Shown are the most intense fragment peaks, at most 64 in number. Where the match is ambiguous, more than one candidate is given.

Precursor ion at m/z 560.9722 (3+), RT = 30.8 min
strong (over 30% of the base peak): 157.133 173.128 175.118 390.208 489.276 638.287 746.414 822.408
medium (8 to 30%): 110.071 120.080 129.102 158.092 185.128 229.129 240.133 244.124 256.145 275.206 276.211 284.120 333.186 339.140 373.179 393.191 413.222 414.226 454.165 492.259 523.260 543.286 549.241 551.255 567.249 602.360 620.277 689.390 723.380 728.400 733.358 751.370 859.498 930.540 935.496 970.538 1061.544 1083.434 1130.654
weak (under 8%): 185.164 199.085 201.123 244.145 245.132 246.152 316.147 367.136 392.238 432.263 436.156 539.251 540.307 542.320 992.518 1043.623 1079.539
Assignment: ALGGDHSIAIGSLVGSAR (prob. 99%)
PTMs: none
Mass error: -0.4 ppm
Bonds covered: 13 of 17
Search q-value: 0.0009
Taxon: Haloferax volcanii
Measured neutral mass: 1679.895 Da
Peptide ends: one end was not made by the enzyme
Order not fixed by the main ion series: A1-L2, G3-H6
Fragment annotation: 110.071 immonium H; 157.133 a2+; 158.092 y1-NH3+; 173.128 int SI-CO; 175.118 y1+; 185.128 b2+; 201.123 int SI; 229.129 y2-NH3+; 246.152 y2+; 333.186 y3+; 367.136 int GGDH; 373.179 y4-NH3+; 390.208 y4+; 489.276 y5+; 523.260 a6+; 551.255 b6+; 602.360 y6+; 620.277 b7-H2O+; 638.287 b7+; 689.390 y7+; 723.380 a8+; 728.400 y8-H2O+; 733.358 b8-H2O+; 746.414 y8+; 751.370 b8+; 822.408 b9+; 859.498 y9+; 930.540 y10+; 935.496 b10+; 992.518 b11+; 1043.623 y11+; 1061.544 b12-H2O+; 1079.539 b12+; 1130.654 y12+

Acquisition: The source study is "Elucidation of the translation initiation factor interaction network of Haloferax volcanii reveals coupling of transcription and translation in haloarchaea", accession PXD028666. The sample derives from Haloferax volcanii. Sample details: material: cytoplasmic extract, nickel affinity eluate; extract: His6-tag co-affinity isolation, tryptic digest. The proteins had been digested by trypsin. The instrument in this experiment was LTQ Orbitrap Velos; ions were fragmented by HCD.